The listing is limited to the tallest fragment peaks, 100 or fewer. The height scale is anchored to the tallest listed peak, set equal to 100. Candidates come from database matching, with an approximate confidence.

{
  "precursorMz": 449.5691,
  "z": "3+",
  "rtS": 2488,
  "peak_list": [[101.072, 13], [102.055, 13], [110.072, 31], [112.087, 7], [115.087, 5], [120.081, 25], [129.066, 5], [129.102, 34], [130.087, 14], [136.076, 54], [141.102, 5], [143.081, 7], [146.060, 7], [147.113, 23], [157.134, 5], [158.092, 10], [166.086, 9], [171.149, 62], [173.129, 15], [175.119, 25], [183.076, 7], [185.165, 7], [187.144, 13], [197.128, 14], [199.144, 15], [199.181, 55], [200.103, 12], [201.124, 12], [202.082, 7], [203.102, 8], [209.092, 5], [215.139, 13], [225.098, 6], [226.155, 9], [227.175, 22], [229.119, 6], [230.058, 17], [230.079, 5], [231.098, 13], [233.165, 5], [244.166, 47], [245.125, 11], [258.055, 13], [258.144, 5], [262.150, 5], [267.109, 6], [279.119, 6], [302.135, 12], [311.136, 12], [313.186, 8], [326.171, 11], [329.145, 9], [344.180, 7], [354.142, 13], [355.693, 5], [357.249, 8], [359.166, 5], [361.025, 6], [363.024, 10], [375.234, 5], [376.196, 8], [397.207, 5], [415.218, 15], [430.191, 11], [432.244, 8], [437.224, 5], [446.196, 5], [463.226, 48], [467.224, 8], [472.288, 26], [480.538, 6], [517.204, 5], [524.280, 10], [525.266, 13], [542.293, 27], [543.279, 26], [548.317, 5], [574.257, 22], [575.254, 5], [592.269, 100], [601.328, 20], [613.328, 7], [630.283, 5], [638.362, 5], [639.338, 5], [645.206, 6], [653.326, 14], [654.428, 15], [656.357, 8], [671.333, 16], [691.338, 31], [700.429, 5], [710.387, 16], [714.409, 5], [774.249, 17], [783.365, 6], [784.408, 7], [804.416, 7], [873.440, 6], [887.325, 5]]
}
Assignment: ITEAQLVESNSR (secure, 99%)
PTMs: none | Calculated mass: 1345.6838 Da | Explained intensity: 36% | Bond coverage: 10 of 11 | Precursor neutral mass: 1345.685 Da
Annotation: 592.269 -> y_5; 463.226 -> y_4; 691.338 -> y_6; 543.279 -> b_5; 175.119 -> y_1; 574.257 -> y_5-H2O; 415.218 -> b_4; 197.128 -> b_2-H2O; 187.144 -> a_2; 525.266 -> b_5-H2O; 102.055 -> immonium E; 215.139 -> b_2; 101.072 -> immonium Q; 302.135 -> TEA internal; 311.136 -> EAQ-H2O internal; 245.125 -> y_2-NH3; 430.191 -> TEAQ internal; 326.171 -> b_3-H2O; 158.092 -> y_1-NH3; 329.145 -> EAQ internal; 376.196 -> y_3; 656.357 -> b_6; 313.186 -> AQL internal; 344.180 -> b_3; 112.087 -> immonium R-NH3; 804.416 -> y_7; 397.207 -> b_4-H2O; 262.150 -> y_2; 359.166 -> y_3-NH3; 639.338 -> b_6-NH3; 446.196 -> y_4-NH3

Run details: Sample from Drosophila melanogaster. Enzyme used for proteolysis: trypsin. Spectra were acquired by HCD fragmentation; the instrument was Q Exactive.